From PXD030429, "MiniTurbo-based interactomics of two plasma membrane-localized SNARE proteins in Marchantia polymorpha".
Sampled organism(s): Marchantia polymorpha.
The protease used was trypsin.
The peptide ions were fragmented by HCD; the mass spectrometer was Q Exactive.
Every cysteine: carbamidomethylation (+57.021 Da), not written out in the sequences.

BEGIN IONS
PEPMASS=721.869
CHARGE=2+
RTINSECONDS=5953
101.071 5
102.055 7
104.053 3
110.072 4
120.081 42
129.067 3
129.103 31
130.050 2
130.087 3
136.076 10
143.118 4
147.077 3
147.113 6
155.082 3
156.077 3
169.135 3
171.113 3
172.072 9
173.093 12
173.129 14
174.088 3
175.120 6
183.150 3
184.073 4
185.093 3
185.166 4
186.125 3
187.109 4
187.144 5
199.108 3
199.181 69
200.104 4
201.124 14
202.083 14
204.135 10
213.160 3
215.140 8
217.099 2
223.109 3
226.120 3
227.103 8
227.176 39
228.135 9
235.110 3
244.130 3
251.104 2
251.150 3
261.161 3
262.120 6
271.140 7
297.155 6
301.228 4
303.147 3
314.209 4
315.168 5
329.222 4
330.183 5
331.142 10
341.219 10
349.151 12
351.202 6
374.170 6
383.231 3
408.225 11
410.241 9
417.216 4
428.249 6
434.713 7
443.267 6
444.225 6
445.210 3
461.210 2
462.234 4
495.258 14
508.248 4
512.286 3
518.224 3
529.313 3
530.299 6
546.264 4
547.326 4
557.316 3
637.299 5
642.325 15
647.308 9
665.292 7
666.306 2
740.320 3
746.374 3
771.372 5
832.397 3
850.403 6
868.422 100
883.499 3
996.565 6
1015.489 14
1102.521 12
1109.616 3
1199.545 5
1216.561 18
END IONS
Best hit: LLNSFPEFSGFGK
Probability: 0.99
Mods: none
Formula: C69H99N15O19
Calculated mass: 1441.7242 Da
Share of listed intensity explained: 68%
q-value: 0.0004
From protein: Coatomer subunit gamma (AXG93_2839s1150, A0A176VDS9)
Species: Marchantia polymorpha
Stretches of unproven order: none
Fragment annotation:
m/z 102.055: immonium E
m/z 120.081: immonium F
m/z 129.103: y1-H2O+
m/z 130.087: y1-NH3+
m/z 147.113: y1+
m/z 174.088: int NS-CO
m/z 184.073: int NS-H2O
m/z 186.125: y2-H2O+
m/z 187.109: y2-NH3+
m/z 199.108: int PE-CO
m/z 199.181: a2+
m/z 202.083: int NS
m/z 204.135: y2+
m/z 217.099: int SF-H2O
m/z 227.103: int PE
m/z 227.176: b2+
m/z 228.135: int LN
m/z 235.110: int SF
m/z 262.120: int GFG
m/z 297.155: int LNS-H2O
m/z 315.168: int LNS
m/z 331.142: int NSF-H2O
m/z 341.219: b3+
m/z 349.151: int NSF
m/z 351.202: y3+
m/z 374.170: int FPE
m/z 408.225: y4+
m/z 410.241: b4-H2O+
m/z 428.249: b4+
m/z 434.713: y8++
m/z 462.234: int LNSF
m/z 495.258: y5+
m/z 508.248: y9++
m/z 518.224: int PEFSG
m/z 642.325: y6+
m/z 665.292: int PEFSGF
m/z 771.372: y7+
m/z 850.403: y8-H2O+
m/z 868.422: y8+
m/z 1015.489: y9+
m/z 1102.521: y10+
m/z 1199.545: y11-NH3+
m/z 1216.561: y11+